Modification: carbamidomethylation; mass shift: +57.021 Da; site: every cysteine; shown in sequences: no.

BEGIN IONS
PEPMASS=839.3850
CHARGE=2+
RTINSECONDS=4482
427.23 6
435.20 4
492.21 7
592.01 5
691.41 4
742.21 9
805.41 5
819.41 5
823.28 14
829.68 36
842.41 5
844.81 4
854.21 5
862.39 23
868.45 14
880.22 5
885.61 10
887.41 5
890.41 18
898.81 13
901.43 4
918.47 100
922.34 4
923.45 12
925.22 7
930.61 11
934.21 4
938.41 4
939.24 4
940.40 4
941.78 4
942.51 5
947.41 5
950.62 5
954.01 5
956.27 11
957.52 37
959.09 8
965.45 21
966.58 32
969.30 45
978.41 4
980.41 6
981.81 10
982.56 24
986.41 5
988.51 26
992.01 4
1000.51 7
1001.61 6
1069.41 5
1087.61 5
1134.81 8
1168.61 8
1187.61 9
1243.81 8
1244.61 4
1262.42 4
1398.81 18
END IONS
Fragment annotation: 435.20 y3 +MER, 492.21 y4 +G, 819.41 y7 +EVV, 918.47 y8 +V, 988.51 b11, 1087.61 b12 +V, 1243.81 b14 +VG, 742.21 b9-H2O, 1069.41 b12-H2O, 1168.61 b13-H2O
Rank 1: GGDDAEGGTVEVVGMER
Confidence in the match: 90%
Modifications: none; Monoisotopic mass: 1676.7312 Da; From protein: ATP-dependent protease ATPase subunit HslU (hslU, S7VK13); Taxon: Desulfococcus multivorans; Neutral mass: 1676.755 Da

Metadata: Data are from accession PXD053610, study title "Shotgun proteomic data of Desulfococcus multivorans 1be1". The sample originates from Desulfococcus multivorans DSM 2059. The sample: strain: 1be1 (DSM 2059); material: cells; extract: whole-cell lysate, tryptic digest (soluble proteins, shotgun). Peptides were generated by digestion with trypsin. The measurements were made on Bruker Daltonics amaZon series. Fragment masses are of low resolution, good to about 0.5 m/z.